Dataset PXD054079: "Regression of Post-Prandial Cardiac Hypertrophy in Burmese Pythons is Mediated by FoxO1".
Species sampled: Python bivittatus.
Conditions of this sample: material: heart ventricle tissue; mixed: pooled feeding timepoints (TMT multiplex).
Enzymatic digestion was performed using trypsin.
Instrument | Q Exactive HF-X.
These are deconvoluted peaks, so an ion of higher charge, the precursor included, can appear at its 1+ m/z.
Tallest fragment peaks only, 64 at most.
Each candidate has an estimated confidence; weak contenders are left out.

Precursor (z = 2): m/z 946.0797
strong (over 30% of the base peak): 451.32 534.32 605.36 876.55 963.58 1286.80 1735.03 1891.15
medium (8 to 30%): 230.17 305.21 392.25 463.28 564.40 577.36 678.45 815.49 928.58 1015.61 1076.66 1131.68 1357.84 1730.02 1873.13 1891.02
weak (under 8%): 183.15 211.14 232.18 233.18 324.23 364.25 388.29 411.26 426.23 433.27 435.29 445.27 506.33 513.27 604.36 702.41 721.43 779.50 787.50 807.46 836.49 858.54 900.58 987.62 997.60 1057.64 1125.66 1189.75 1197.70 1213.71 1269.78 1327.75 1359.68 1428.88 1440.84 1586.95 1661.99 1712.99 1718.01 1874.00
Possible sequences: {"(tmtpro)-SAAAPLLSPTNLK(tmtpro)": "99%"}
Mods: a TMTpro tag on the N-terminus and a TMTpro tag on K13 | Molecular formula: C73[13C]14H149N17[15N]4O24 | Calculated mass: 1890.1435 Da | Precursor mass error: +0.7 ppm | Backbone bonds with an ion: 12 of 12 | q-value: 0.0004 | Protein: Muscular LMNA-interacting protein isoform X1 (MLIP, A0A9F3QTV9) | Location: 192-204 | Protein's organism: Python bivittatus
Ion assignments: 183.15 [internal PL-CO]; 211.14 [internal PL]; 305.21 [cleaved tag]; 324.23 [internal PLL]; 364.25 [a1]; 392.25 [b1]; 411.26 [internal PLLS]; 426.23 [internal PTNL]; 435.29 [a2]; 445.27 [b2-H2O]; 451.32 [y1]; 463.28 [b2]; 506.33 [a3]; 534.32 [b3]; 564.40 [y2]; 577.36 [a4]; 605.36 [b4]; 678.45 [y3]; 702.41 [b5]; 779.50 [y4]; 787.50 [a6]; 815.49 [b6]; 858.54 [y5-H2O]; 876.55 [y5]; 900.58 [a7]; 928.58 [b7]; 963.58 [y6]; 987.62 [a8]; 997.60 [b8-H2O]; 1015.61 [b8]; 1076.66 [y7]; 1189.75 [y8]; 1213.71 [b10]; 1269.78 [y9-NH3]; 1286.80 [y9]; 1327.75 [b11]; 1357.84 [y10]; 1428.88 [y11]; 1440.84 [b12]; 1891.15 [parent]